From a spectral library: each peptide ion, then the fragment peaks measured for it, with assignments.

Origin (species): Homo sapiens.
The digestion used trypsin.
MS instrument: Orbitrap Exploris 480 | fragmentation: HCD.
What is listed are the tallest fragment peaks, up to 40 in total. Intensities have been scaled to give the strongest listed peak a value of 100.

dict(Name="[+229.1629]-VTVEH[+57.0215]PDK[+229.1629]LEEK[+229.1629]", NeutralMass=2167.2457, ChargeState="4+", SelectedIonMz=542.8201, mzs=[110.0713, 120.0807, 133.0429, 167.0927, 175.1192, 178.0650, 230.1704, 324.1302, 329.2390, 372.2435, 376.2753, 412.7462, 426.7410, 430.2865, 449.7916, 505.3187, 529.3538, 532.7792, 545.3395, 552.8539, 553.3623, 555.3227, 602.3490, 610.3684, 614.0073, 620.3619, 630.4100, 634.3590, 658.3967, 658.8943, 671.3832, 672.0524, 747.4467, 749.4044, 866.4895, 941.5282, 949.5901, 1159.6493, 1160.6699, 1161.6652], intensities=[23, 4, 9, 100, 4, 4, 29, 4, 7, 4, 11, 4, 20, 12, 4, 8, 16, 6, 3, 17, 8, 4, 4, 8, 4, 4, 10, 8, 70, 80, 5, 11, 5, 7, 4, 3, 3, 6, 7, 13], ann=["immonium H", "", "", "", "", "", "tag ion", "int(EH[+57.0215])", "b1", "", "y1", "", "b5^2", "b2", "", "y2", "b3", "b7^2", "", "y5^2", "", "b10^3", "", "y6^2", "y11^3", "", "", "y3", "b4", "y7^2", "", "", "y4", "", "", "", "", "", "", ""])
P(correct): 90%

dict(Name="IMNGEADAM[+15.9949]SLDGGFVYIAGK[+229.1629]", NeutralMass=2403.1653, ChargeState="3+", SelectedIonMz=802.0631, mzs=[110.0715, 120.0808, 136.0758, 169.1325, 175.1190, 217.1366, 219.1494, 230.0767, 230.1698, 235.1439, 245.1322, 248.1808, 249.1595, 263.1394, 301.1141, 358.2302, 376.2761, 432.2955, 433.2971, 473.3315, 503.3326, 504.3340, 521.2905, 541.3513, 545.2393, 617.4175, 731.3066, 768.9450, 769.4568, 773.3386, 780.4821, 796.7882, 879.5542, 949.3716, 1018.4098, 1020.4019, 1036.4154, 1264.5231, 1360.5601, 1445.8051], intensities=[6, 56, 37, 3, 4, 9, 3, 3, 25, 3, 4, 5, 11, 4, 4, 3, 18, 4, 82, 4, 5, 100, 3, 3, 3, 35, 6, 6, 6, 6, 37, 3, 5, 3, 5, 3, 5, 3, 3, 3], ann=["", "immonium F", "immonium Y", "", "", "a2", "", "int(DGG)", "tag ion", "int(VY-CO)", "b2", "", "", "int(VY)", "int(NGE)", "", "y1", "", "y2", "", "", "y3", "", "", "b5", "y4", "b7", "", "", "", "y5", "", "y6", "b9", "b10-H2O", "", "b10", "b12", "b14-H2O", ""])
P(correct): 99%